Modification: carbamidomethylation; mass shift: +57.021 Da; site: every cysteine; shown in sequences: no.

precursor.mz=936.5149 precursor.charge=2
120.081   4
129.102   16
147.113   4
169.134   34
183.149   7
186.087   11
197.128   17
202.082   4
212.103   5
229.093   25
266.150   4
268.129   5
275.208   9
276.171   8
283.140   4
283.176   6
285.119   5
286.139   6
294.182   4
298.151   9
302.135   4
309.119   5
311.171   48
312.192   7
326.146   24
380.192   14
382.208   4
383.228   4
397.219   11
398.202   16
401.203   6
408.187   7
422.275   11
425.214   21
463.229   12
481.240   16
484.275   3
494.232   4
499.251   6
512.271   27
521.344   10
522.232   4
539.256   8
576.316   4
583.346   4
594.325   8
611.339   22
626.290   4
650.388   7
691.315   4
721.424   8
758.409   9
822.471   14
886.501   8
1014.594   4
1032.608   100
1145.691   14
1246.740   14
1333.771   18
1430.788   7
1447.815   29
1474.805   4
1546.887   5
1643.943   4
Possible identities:
- (carb)-ANPVNSTIPITAEVFKK (prob. 99%)
Chemical formula: C84H138N22O26
Precursor mass error: -0.0 ppm
Matched intensity: 81%
Cleavages seen: 14 of 16
Taxon: Homo sapiens
Neutral mass: 1871.015 Da
Order not fixed by the main ion series: A1-N2, P9-I10
Explained peaks:
120.081   4 [Imm-F]
129.102   16 [y1-18]
147.113   4 [y1]
169.134   34 [internal-PV-28]
183.149   7 [unknown]
186.087   11 [unknown]
197.128   17 [internal-PV]
202.082   4 [internal-NS]
212.103   5 [internal-NP]
229.093   25 [b2]
266.150   4 [unknown]
268.129   5 [unknown]
275.208   9 [y2]
276.171   8 [internal-FK]
283.140   4 [unknown]
283.176   6 [unknown]
285.119   5 [unknown]
286.139   6 [unknown]
294.182   4 [internal-TIP-18]
298.151   9 [a3]
302.135   4 [internal-TAE]
309.119   5 [b3-17]
311.171   48 [internal-NPV]
312.192   7 [internal-TIP]
326.146   24 [b3]
380.192   14 [unknown]
382.208   4 [unknown]
383.228   4 [internal-PITA]
397.219   11 [a4]
398.202   16 [internal-PVNS]
401.203   6 [internal-TAEV]
408.187   7 [b4-17]
422.275   11 [y3]
425.214   21 [b4]
463.229   12 [unknown]
481.240   16 [unknown]
484.275   3 [unknown]
494.232   4 [unknown]
499.251   6 [internal-PVNST]
512.271   27 [internal-PITAE]
521.344   10 [y4]
522.232   4 [b5-17]
539.256   8 [b5]
576.316   4 [unknown]
583.346   4 [unknown]
594.325   8 [unknown]
611.339   22 [internal-PITAEV]
626.290   4 [b6]
650.388   7 [y5]
691.315   4 [unknown]
721.424   8 [y6]
758.409   9 [unknown]
822.471   14 [y7]
886.501   8 [unknown]
1014.594   4 [y9-18]
1032.608   100 [y9]
1145.691   14 [y10]
1246.740   14 [y11]
1333.771   18 [y12]
1430.788   7 [y13-17]
1447.815   29 [y13]
1474.805   4 [unknown]
1546.887   5 [y14]
1643.943   4 [y15]

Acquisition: Taxonomy: Homo sapiens. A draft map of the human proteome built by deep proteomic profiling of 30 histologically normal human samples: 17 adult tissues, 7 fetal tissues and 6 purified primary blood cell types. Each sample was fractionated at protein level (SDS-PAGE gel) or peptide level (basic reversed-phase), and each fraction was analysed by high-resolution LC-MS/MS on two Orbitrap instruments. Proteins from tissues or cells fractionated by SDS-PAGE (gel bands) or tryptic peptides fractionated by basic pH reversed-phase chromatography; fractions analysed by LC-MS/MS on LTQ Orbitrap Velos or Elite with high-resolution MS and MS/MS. Sample conditions: clinical group: histologically normal; time: adult; material: natural killer cells; extract: basic reversed-phase peptide fractionation; method: basic reversed-phase fractionation, LTQ Orbitrap Elite; fraction: 19. Peptides were fragmented with HCD.